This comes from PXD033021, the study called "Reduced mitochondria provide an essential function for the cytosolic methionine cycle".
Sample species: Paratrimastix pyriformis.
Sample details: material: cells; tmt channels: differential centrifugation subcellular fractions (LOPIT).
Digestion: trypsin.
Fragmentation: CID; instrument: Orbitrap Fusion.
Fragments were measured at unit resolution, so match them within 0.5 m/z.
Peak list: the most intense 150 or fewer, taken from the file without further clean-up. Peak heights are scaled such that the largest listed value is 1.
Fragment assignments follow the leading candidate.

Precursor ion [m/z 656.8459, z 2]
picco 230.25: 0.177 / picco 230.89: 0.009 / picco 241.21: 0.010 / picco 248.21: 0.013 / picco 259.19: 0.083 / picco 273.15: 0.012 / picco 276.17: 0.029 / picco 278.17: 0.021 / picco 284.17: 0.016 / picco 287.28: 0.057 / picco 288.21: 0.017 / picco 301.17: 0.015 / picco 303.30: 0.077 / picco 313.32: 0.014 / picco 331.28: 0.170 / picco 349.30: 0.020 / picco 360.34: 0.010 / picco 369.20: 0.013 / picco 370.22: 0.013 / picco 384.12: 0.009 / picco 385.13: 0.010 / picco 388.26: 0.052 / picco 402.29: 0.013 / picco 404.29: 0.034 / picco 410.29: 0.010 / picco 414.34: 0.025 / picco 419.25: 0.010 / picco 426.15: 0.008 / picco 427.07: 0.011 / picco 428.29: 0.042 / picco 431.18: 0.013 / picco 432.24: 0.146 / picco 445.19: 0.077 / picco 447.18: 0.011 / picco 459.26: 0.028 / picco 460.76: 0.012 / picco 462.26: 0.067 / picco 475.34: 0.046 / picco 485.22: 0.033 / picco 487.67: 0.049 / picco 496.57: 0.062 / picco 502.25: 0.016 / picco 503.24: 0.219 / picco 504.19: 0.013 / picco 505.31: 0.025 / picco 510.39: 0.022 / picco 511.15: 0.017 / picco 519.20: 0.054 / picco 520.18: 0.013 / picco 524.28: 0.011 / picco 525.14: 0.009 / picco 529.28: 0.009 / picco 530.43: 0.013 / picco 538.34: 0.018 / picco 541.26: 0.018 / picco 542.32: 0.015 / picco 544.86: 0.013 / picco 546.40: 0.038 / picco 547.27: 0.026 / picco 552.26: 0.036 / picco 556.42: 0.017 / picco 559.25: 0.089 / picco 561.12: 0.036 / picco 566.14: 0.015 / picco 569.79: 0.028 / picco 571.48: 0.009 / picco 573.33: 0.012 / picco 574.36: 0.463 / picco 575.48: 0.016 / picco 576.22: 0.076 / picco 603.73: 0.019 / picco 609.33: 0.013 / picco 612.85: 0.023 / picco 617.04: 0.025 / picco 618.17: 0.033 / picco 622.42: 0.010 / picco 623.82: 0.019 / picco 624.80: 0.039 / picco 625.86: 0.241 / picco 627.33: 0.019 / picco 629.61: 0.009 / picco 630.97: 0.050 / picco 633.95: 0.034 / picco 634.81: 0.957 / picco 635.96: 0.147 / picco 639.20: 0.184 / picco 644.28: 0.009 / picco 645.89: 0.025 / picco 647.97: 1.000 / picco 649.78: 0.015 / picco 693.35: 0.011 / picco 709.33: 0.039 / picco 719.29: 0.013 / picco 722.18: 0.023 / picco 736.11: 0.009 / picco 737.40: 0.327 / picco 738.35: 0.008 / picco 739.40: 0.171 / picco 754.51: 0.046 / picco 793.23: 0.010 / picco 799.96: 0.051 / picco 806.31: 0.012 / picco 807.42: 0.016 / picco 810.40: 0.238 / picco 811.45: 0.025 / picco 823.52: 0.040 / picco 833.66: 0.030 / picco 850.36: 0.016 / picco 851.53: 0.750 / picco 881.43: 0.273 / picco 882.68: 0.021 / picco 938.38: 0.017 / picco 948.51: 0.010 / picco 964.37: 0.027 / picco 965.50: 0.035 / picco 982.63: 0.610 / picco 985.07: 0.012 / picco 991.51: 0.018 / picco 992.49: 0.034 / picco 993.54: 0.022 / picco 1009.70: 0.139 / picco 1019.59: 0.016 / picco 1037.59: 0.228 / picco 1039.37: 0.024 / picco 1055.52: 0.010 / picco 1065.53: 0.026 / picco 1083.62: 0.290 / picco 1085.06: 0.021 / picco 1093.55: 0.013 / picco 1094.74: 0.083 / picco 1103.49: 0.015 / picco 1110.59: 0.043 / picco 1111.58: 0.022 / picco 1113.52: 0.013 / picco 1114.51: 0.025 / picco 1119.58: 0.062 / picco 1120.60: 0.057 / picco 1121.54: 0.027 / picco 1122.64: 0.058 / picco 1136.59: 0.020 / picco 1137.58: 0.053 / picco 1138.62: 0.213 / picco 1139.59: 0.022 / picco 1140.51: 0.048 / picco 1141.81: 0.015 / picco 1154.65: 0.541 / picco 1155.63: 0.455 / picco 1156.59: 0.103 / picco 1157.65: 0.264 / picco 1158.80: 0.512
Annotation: 276.17 y2 +TR, 462.26 y3 +W, 739.40 y5 +YN, 810.40 y6 +A, 881.43 y7 +A, 982.63 y8 +T, 331.28 b1 +[TMT6plex]-T, 432.24 b2 +T, 503.24 b3 +A, 574.36 b4 +A, 737.40 b5 +Y, 851.53 b6 +N, 1037.59 b7 +W, 1138.62 b8 +T, 259.19 y2-NH3, 559.25 y4-NH3, 965.50 y8-NH3, 414.34 b2-H2O, 303.30 a1, 404.29 a2, 475.34 a3, 546.40 a4, 823.52 a6, 1110.59 a8, 647.97 parent-H2O^2, 504.19 b3 13C, 575.48 b4 13C, 738.35 b5 13C, 811.45 y6 13C, 1139.59 b8 13C
Assignment: [TMT6plex]-TTAAYNWTR (0.99)
Modifications: a TMT 6/10/11-plex tag on the N-terminus | Monoisotopic mass: 1311.6774 Da | Intensity explained: 45% | Bond coverage: 8 of 8 | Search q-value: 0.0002 | Source protein: MIP plasma membrane transporter (PAPYR_2035, A0ABQ8UVS4) | Protein positions: 20-28 | Order taken from the database: none